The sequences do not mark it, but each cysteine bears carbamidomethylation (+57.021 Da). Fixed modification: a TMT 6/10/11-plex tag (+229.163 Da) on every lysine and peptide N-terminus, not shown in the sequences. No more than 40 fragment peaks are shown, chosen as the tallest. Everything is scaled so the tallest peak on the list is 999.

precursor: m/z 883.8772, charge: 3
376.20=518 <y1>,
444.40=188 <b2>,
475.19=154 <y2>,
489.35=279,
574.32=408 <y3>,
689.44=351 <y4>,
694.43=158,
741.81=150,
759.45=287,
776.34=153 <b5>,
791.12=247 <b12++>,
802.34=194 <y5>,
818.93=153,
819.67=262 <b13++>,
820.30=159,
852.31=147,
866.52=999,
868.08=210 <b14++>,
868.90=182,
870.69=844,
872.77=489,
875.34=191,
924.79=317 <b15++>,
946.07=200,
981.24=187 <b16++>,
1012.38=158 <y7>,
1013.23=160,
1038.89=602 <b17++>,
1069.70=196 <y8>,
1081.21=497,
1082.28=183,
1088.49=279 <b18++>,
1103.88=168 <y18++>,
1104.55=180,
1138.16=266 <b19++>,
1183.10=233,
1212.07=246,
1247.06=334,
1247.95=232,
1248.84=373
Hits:
1. VDCTALRPVLILGPLLDVVK (confidence 99%)
Calculated monoisotopic mass: 2648.6069 Da
Precursor mass error: +1.1 ppm
Organism: Homo sapiens
Order not fixed by the main ion series: V1-D2, C3-A5, L6-L12

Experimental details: Species: Homo sapiens. The sample: material: cells (streptavidin-enriched proximity-labeled proteins); genotype: doxycycline-inducible AT1R-APEX overexpression; extract: biotin-streptavidin enrichment; method: TMT multiplexed labeling, Orbitrap. The proteins underwent trypsin digestion. How were the ions fragmented? By CID. Fragment tolerance: 0.5 m/z.